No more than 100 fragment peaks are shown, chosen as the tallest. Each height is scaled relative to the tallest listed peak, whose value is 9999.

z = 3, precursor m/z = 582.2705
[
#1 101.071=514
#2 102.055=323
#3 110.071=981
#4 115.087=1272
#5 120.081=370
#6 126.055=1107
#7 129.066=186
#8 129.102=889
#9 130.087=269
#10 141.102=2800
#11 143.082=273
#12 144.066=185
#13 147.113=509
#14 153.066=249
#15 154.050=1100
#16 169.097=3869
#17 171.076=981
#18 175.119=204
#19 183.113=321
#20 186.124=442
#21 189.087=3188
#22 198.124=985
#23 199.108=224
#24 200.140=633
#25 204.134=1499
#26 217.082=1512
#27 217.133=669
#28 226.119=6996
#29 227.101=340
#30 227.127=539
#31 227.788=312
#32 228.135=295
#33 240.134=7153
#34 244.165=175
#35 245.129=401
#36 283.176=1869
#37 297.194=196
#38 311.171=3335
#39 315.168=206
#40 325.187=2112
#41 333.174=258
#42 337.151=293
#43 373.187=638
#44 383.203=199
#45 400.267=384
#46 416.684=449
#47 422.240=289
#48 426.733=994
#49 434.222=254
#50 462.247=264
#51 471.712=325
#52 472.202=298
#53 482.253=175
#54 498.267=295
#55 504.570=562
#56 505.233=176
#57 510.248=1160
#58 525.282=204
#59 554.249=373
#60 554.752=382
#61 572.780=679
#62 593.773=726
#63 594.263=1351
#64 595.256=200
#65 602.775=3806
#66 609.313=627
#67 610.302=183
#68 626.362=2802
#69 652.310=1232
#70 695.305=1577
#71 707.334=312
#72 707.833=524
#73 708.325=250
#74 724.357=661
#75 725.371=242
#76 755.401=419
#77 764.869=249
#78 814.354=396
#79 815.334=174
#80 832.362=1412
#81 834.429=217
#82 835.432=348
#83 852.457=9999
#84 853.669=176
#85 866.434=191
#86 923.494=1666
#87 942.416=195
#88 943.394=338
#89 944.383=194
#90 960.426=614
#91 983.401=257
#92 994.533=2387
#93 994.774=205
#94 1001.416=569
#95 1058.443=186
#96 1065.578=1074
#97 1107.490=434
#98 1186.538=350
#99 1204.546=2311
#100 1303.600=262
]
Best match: SEPQVPFQHTC(cam)TEGK, very high, 99%
Chemical formula: C74H113N21O26S
Precursor error: +0.6 ppm
Explained intensity: 34%
Cleavages seen: 12 of 14
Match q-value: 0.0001
Protein's organism: Mus musculus
Precursor neutral mass: 1743.790 Da
Order not fixed by the main ion series: S1-E2, P3-Q4
Fragment matches: imm. Q 101.071, imm. E 102.055, imm. H 110.071, imm. F 120.081, y1-18 129.102, y1-17 130.087, y1 147.113, y2-18 186.124, a2 189.087, y2 204.134, b2 217.082, y3-18 315.168, int(PQV) 325.187, y3 333.174, int(PFQ) 373.187, y7^2 416.684, int(PQVP) 422.240, y4 434.222, y8-18^2 471.712, y8-17^2 472.202, y13^3 510.248, y9^2 554.249, y9^2 isotope 554.752, y10-18^2 593.773, y5 594.263, y10^2 602.775, y11^2 652.310, y6 695.305, y12-18^2 707.334, y12-17^2 707.833, y13^2 764.869, y7-18 814.354, y7-17 815.334, y7 832.362, y8-18 942.416, y8-17 943.394, y8 960.426, y9 1107.490, y10-18 1186.538, y10 1204.546, y11 1303.600

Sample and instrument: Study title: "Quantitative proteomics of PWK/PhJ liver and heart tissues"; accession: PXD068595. Species of origin: Mus musculus. The protein sample was treated with trypsin for digestion. Precursors were fragmented using HCD; instrument: Orbitrap Exploris 480.